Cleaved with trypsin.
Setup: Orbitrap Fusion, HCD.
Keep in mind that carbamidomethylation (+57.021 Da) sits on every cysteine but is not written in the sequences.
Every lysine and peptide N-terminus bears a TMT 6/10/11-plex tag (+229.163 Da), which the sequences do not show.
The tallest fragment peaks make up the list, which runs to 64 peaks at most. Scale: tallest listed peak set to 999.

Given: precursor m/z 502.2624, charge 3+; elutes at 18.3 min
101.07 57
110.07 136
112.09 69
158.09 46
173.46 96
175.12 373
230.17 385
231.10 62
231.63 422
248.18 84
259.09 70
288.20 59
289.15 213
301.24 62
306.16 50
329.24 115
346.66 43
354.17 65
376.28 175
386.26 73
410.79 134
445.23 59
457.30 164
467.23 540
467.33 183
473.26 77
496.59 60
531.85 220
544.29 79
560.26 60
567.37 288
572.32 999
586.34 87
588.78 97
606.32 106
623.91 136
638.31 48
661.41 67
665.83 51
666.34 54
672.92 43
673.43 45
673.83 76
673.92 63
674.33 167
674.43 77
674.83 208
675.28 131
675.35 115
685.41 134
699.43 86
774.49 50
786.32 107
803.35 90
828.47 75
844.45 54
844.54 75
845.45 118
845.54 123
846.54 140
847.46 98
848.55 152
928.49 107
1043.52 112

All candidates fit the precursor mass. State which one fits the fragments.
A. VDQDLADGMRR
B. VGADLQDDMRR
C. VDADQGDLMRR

Answer: B
Per candidate, the matched b and y ions number 8 for A, 15 for B and 6 for C.

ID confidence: 99%
Assignments:
572.32,b4
467.23,y7(2+)
231.63,y3(2+)
230.17,tag ion
175.12,y1
289.15,y4(2+)
457.30,b3
685.41,b5
329.24,b1
1043.52,b8
928.49,b7
588.78,y10(2+)
803.35,y6-17
386.26,b2
112.09,immonium R-17
301.24,a1
560.26,y9(2+)
496.59,precursor-17(3+)
445.23,y3-17
101.07,immonium Q
666.34,b10(2+) isotope
665.83,b10(2+)
158.09,y1-17
346.66,y5(2+)